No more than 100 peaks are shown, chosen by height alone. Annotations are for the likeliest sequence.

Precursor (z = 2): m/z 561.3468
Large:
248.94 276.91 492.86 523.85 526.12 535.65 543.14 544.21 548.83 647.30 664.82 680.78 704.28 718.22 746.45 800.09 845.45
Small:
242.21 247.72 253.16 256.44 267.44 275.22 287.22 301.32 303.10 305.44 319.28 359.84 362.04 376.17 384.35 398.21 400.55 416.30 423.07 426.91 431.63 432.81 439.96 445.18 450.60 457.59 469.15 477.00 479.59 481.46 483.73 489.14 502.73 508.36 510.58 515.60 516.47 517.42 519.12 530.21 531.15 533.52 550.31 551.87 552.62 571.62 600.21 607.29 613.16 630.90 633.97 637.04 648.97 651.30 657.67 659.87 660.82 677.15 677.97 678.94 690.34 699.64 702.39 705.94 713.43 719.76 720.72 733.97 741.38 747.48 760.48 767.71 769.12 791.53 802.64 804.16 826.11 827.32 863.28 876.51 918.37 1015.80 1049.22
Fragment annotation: 746.45 [y8], 845.45 [y9], 276.91 [b2], 248.94 [a2], 647.30 [y7], 489.14 [y5], 376.17 [y4 or b3], 747.48 [y8 isotope]
Putative peptide: LYVVSALAGTK
Confidence: very likely, 95%
PTMs: none
Molecular formula: C52H88N12O15
Calculated monoisotopic mass: 1120.6492 Da
Backbone bonds with an ion: 4 of 10
Precursor neutral mass: 1120.679 Da
Order not fixed by the main ion series: L1-Y2, S5-A6, L7-K11

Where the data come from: The sample analysed here came from Oryza sativa. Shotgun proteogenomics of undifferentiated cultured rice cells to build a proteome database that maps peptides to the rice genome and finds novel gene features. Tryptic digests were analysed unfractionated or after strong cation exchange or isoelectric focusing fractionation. Recorded for this sample: material: undifferentiated cultured cells; extract: tryptic digest; fraction: SCX fraction 5. The protease used was trypsin. The peptides were measured on LTQ Orbitrap. Fragment tolerance: 0.5 m/z.